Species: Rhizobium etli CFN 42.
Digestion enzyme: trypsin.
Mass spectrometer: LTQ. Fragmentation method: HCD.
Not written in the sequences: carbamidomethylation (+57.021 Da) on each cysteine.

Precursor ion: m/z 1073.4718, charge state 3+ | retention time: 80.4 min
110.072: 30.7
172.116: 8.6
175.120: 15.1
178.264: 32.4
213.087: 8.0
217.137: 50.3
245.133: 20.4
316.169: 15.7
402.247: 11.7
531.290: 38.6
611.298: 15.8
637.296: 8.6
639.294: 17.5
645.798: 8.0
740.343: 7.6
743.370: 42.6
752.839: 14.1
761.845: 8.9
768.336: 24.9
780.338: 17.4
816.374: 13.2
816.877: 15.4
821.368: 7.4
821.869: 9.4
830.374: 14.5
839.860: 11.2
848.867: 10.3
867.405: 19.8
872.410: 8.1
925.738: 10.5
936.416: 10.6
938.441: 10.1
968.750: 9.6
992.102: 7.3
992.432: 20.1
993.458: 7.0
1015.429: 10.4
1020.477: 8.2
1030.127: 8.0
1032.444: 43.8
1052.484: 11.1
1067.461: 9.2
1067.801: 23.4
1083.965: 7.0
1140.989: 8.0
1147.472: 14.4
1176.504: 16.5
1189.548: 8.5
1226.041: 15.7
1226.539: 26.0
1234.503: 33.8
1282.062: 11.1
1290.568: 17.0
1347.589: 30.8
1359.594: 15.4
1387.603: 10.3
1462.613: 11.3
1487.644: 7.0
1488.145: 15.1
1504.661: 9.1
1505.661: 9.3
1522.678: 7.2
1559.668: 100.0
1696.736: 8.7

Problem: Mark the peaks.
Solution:
175.120	y1 +R
402.247	y3 +VQ
531.290	y4 +E
743.370	y6 +PD
872.410	y7 +E
1032.444	y8 +C
1147.472	y9 +D
1234.503	y10 +S
1347.589	y11 +L
1462.613	y12 +D
1559.668	y13 +P
780.338	y13^2+
1696.736	y14 +H
848.867	y14^2+
1015.429	y17^2+ +TMT
1083.965	y18^2+ +H
1140.989	y19^2+ +N
1176.504	y20^2+ +A
1226.041	y21^2+ +V
1387.603	y24^2+ +GHE
1487.644	y26^2+ +AE
992.102	y26^3+
245.133	b2 +MI
316.169	b3 +A
639.294	b6 +EGH
768.336	b7 +E
867.405	b8 +V
938.441	b9 +A
1052.484	b10 +N
1189.548	b11 +H
645.798	b12^2+ +T
1522.678	b14 +MT
761.845	b14^2+
830.374	b15^2+ +H
936.416	b17^2+ +PD
839.860	y14-H2O^2+
1504.661	b14-H2O
1505.661	b14-NH3
752.839	b14-H2O^2+
821.368	b15-H2O^2+
217.137	a2
611.298	a6
740.343	a7
1067.461	p-H2O^3+
1067.801	p-NH3^3+
213.087	int(PD)
110.072	H immonium
821.869	b15-H2O^2+ iso1
992.432	y26^3+ iso1
1226.539	y21^2+ iso1
1488.145	y26^2+ iso1

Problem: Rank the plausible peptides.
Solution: MIAEGHEVANHTMTHPDLSDCEPDEVQR 99%